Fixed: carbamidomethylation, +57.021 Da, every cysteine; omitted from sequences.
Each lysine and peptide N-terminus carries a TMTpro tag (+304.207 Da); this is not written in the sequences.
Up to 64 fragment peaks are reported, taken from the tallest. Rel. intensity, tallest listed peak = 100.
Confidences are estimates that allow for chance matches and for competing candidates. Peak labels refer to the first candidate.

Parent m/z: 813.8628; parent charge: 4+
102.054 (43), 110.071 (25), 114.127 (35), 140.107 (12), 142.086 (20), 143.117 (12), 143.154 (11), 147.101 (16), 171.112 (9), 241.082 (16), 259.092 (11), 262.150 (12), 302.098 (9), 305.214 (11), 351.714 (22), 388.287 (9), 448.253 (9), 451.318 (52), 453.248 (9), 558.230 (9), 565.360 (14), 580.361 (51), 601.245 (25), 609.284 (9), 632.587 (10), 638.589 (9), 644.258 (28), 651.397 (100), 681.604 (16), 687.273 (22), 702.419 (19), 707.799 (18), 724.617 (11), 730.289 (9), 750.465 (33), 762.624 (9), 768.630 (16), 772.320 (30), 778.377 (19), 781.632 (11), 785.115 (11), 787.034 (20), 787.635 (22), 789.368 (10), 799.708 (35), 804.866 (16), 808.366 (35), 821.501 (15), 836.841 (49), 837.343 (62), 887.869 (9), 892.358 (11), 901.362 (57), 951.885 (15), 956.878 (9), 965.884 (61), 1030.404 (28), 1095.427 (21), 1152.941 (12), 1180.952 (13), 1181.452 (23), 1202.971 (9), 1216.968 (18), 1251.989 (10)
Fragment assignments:
| m/z | ion |
|---|---|
| 451.318 | y(1)+ |
| 580.361 | y(2)+ |
| 651.397 | y(3)+ |
| 750.465 | y(4)+ |
| 821.501 | y(5)+ |
| 707.799 | b(8)++ |
| 772.320 | b(9)++ |
| 836.841 | b(10)++ |
| 558.230 | b(10)+++ |
| 901.362 | b(11)++ |
| 601.245 | b(11)+++ |
| 965.884 | b(12)++ |
| 644.258 | b(12)+++ |
| 1030.404 | b(13)++ |
| 687.273 | b(13)+++ |
| 730.289 | b(14)+++ |
| 768.630 | b(15)+++ |
| 1180.952 | b(16)++ |
| 787.635 | b(16)+++ |
| 1251.989 | b(18)++ |
| 892.358 | b(11)-H2O++ |
| 956.878 | b(12)-H2O++ |
| 789.368 | precursor-H3PO4++++ |
| 143.117 | int. AV-CO |
| 171.112 | int. AV |
| 241.082 | int. EE-H2O |
| 259.092 | int. EE |
| 302.098 | int. EDG |
| 102.054 | immonium E |
| 110.071 | immonium H |
| 305.214 | whole tag |
| 837.343 | b(10)++ 13C |
| 1181.452 | b(16)++ 13C |
Possible sequences:
  GREEHY(ph)EEEEEEEEDGAAVAEK, 99%
Formula: C120[13C]14H205N30[15N]4O57P
Mass error: -1.7 ppm
Protein: Golgi integral membrane protein 4 (GOLIM4, O00461)
Residues: 668-689
Taxon: Homo sapiens
Residues the ladder does not order: G1-E8

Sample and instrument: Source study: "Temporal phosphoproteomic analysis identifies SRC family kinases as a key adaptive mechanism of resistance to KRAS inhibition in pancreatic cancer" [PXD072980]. The analysed material came from Homo sapiens. Digestion was done with trypsin. Peptides were fragmented with HCD and the spectra were recorded on Orbitrap Exploris 480.